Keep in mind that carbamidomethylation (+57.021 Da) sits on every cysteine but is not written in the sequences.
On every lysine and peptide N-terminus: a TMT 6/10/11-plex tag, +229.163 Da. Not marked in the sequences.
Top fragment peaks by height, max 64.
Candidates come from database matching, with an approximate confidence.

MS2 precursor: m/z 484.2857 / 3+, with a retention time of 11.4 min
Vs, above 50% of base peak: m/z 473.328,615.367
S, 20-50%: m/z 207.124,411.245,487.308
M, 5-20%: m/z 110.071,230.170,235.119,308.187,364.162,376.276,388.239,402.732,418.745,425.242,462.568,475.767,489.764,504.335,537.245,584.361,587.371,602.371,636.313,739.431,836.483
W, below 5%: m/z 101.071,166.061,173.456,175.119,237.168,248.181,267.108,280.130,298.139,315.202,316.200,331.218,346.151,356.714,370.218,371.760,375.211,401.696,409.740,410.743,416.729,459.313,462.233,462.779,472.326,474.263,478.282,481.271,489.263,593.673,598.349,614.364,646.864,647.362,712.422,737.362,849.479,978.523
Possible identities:
1) TGVQPHEPK (prob. 0.99)
Mods: only the fixed ones
Formula: C59[13C]8H109N15[15N]2O18
Calculated mass: 1449.8346 Da
Matched intensity: 77%
Protein: Tectonin beta-propeller repeat-containing protein 1 (TECPR1, Q7Z6L1)
Protein positions: 1111-1119
Species: Homo sapiens
Observed mass: 1449.835 Da
Marked peaks: 101.071 is Q immonium, 110.071 is H immonium, 207.124 is int PH-CO, 230.170 is tag ion, 235.119 is int PH, 237.168 is y2++, 267.108 is int HE, 331.218 is b1, 346.151 is int PHE-H2O, 364.162 is int PHE, 370.218 is y4++, 376.276 is y1, 388.239 is b2, 409.740 is y5-H2O++, 416.729 is b6-NH3++, 418.745 is y5++, 425.242 is b6++, 459.313 is a3, 473.328 is y2, 474.263 is y6-NH3++, 478.282 is parent-H2O+++, 487.308 is b3, 489.764 is b7++, 584.361 is y3-H2O, 587.371 is a4, 602.371 is y3, 615.367 is b4, 712.422 is b5, 739.431 is y4, 836.483 is y5, 849.479 is b6, 978.523 is b7

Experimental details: The biological source of the sample is Homo sapiens. Experimental condition: material: sperm from semen; clinical group: normal. The digesting enzyme was trypsin. Run on Orbitrap Fusion, fragmented with HCD.